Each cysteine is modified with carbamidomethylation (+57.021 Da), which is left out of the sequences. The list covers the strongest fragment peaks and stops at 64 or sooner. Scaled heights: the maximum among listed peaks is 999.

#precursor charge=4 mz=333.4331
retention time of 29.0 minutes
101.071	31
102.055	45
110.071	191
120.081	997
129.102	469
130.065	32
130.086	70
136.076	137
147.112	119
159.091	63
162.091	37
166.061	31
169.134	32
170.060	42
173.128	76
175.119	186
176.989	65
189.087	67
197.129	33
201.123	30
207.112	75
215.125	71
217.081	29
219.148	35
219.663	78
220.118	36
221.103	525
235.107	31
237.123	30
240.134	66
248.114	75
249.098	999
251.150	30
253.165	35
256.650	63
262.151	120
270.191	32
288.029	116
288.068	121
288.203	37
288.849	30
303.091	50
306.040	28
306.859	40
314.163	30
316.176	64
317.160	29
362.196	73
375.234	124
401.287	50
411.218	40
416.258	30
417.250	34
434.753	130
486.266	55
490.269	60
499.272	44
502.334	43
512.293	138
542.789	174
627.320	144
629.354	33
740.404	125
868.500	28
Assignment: VFSEKLDHLSR (near certain)
Modified residues: none
Chemical formula: C59H95N17O18
Calculated mass: 1329.7041 Da
Share of listed intensity explained: 40%
Cleavages seen: 10 of 10
Organism: Homo sapiens
Peak annotations: F immonium 120.081, H immonium 110.071, y1 175.119, y9²⁺ 542.789, y5 627.320, y4 512.293, y7²⁺ 434.753, y6 740.404, y3 375.234, y2 262.151, y9³⁺ 362.196, y4²⁺ 256.650, y8-H2O²⁺ 490.269, E immonium 102.055, y8²⁺ 499.272, y10³⁺ 411.218, a2 219.148, y5²⁺ 314.163, y7 868.500

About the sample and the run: Source species: Homo sapiens. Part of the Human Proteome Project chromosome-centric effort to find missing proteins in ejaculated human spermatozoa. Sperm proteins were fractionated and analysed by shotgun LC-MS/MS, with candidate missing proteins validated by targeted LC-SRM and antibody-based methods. Digestion enzyme: trypsin. Peptides were fragmented with HCD.